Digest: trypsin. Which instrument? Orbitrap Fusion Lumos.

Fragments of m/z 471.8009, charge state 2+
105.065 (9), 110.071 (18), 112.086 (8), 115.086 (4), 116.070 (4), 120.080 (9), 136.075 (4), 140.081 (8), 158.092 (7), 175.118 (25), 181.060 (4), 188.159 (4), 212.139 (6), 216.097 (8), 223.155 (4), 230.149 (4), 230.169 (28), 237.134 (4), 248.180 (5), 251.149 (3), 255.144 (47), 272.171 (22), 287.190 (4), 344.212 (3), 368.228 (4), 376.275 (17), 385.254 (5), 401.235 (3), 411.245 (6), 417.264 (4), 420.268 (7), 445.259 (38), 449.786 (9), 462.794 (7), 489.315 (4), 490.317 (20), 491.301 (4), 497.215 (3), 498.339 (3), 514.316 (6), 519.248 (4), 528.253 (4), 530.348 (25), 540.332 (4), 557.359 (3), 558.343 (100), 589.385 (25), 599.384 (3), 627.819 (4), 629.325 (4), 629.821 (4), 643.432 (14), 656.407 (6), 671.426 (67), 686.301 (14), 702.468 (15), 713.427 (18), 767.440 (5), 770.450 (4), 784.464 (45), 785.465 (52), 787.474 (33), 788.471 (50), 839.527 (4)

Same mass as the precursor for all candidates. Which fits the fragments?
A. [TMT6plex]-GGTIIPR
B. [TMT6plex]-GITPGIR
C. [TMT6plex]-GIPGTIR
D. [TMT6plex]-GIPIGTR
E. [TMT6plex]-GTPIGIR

[TMT6plex]-GGTIIPR, candidate A. Matched b and y ions by option: 11 for A, 4 for B, 4 for C, 4 for D and 3 for E.

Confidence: 0.99
Fragment assignments:
mz,ion
112.086,imm R-NH3
158.092,y1-NH3
175.118,y1
230.169,intact tag
255.144,y2-NH3
272.171,y2
287.190,b1
344.212,b2
368.228,y3-NH3
385.254,y3
417.264,a3
445.259,b3
462.794,p-H2O++
498.339,y4
530.348,a4
540.332,b4-H2O
558.343,b4
599.384,y5
643.432,a5
656.407,y6
671.426,b5